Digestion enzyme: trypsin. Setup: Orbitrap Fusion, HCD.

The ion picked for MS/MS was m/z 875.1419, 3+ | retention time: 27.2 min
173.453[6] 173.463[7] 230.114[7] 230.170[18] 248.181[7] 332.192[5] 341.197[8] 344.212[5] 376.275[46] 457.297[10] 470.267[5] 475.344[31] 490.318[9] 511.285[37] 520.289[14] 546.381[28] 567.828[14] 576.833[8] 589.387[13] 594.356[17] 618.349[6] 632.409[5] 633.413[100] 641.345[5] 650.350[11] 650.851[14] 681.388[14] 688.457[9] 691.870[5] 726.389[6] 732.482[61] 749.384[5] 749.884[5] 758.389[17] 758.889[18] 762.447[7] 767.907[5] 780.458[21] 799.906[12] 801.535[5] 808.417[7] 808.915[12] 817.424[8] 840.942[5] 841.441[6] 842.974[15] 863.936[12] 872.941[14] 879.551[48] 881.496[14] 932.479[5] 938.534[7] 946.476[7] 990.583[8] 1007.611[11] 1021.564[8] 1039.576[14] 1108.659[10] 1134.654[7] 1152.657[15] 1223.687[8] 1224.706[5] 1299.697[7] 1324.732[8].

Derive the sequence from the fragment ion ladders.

Precursor (3+) at m/z 875.1419: neutral mass 2622.404 Da.

In the y series, reading runs from the C-terminus and begins at water plus a proton (19.018):
y1 376.275: +357.257 = K(+229.16)
y2 475.344: +99.069 = V
y3 546.381: +71.037 = A
y4 633.413: +87.032 = S
y5 732.482: +99.069 = V
y6 879.551: +147.069 = F
y7 1007.611: +128.060 = Q
y8 1108.659: +101.048 = T
y9 1223.687: +115.028 = D
y10 1324.732: +101.045 = T
Mass difference, last y ion to MH+: 1298.68 = a gap, left open

Take a proton (1.007) as the start and read the b series from the N-terminus:
b1 344.212: +343.205 = N with the terminal +229.16
b2 457.297: +113.085 = L/I
b3 594.356: +137.059 = H
b4 681.388: +87.032 = S
b5 780.458: +99.070 = V
b7 938.534: +158.076 = a gap that could be A + S, or G + T
b8 1039.576: +101.042 = T
b9 1152.657: +113.081 = L/I
b10 1299.697: +147.040 = M(+15.99)

Partial sequence: [+229.1629]-NLHSV[158.076]TLM[+15.9949]TDTQFVSAVK[+229.1629]. Any L could be I.

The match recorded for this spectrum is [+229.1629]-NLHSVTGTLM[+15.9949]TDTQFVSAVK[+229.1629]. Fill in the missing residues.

- TG: calculated 158.069, observed 158.076
Total: 2622.409 Da calculated, 2622.404 Da from the precursor.

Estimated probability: 99%
Labelled peaks: 230.114 is TQ internal; 230.170 is tag ion; 332.192 is b4-H2O^2+; 341.197 is b4^2+; 344.212 is b1; 376.275 is y1; 457.297 is b2; 475.344 is y2; 511.285 is b8-H2O^2+; 520.289 is b8^2+; 546.381 is y3; 567.828 is b9-H2O^2+; 576.833 is b9^2+; 594.356 is b3; 633.413 is y4; 641.345 is b10-H2O^2+; 650.350 is b10^2+; 650.851 is b10^2+ isotope; 681.388 is b4; 691.870 is b11-H2O^2+; 732.482 is y5; 749.384 is b12-H2O^2+; 749.884 is b12-H2O^2+ isotope; 758.389 is b12^2+; 758.889 is b12^2+ isotope; 762.447 is b5-H2O; 780.458 is b5; 799.906 is b13-H2O^2+; 808.915 is b13^2+; 863.936 is b14-H2O^2+; 872.941 is b14^2+; 879.551 is y6; 938.534 is b7; 946.476 is b15^2+; 990.583 is y7-NH3; 1007.611 is y7; 1021.564 is b8-H2O; 1039.576 is b8; 1108.659 is y8; 1134.654 is b9-H2O; 1152.657 is b9; 1223.687 is y9; 1299.697 is b10; 1324.732 is y10